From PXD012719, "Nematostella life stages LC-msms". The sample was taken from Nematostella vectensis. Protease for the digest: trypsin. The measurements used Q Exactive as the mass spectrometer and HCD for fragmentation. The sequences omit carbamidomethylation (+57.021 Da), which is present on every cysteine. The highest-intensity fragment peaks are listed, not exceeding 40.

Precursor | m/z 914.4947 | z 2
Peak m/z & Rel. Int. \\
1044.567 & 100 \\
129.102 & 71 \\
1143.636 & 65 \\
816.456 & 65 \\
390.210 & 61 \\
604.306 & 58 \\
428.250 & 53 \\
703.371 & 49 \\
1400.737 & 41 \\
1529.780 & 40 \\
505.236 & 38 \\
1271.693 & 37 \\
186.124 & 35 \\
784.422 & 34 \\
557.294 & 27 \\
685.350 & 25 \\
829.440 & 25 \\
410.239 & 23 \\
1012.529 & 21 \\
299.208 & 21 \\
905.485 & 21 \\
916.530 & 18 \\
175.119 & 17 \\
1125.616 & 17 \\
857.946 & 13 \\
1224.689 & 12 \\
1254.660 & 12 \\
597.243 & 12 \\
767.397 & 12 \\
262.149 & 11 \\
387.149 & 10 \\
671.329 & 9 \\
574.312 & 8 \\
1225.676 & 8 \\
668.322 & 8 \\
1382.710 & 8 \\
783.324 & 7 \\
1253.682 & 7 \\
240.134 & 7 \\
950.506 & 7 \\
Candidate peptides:
  LGKEEQVEVLVVDNTR | very high, 99%
Molecular formula: C78H134N22O28; Monoisotopic mass: 1826.9738 Da; Intensity explained: 85%; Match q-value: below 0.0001; Residues the ladder does not order: E8-V9, N14-T15
Matched peaks: 175.119 y1; 186.124 internal GK; 299.208 b3; 387.149 internal EEQ; 390.210 y3; 410.239 b4-H2O; 428.250 b4; 505.236 y4; 557.294 b5; 604.306 y5; 668.322 b6-NH3; 685.350 b6; 703.371 y6; 767.397 b7-NH3; 784.422 b7; 816.456 y7; 829.440 y14 2+; 857.946 y15 2+; 905.485 precursor-H2O 2+; 1012.529 b9; 1044.567 y9; 1125.616 b10; 1143.636 y10; 1224.689 b11; 1253.682 y11-H2O; 1254.660 y11-NH3; 1271.693 y11; 1400.737 y12; 1529.780 y13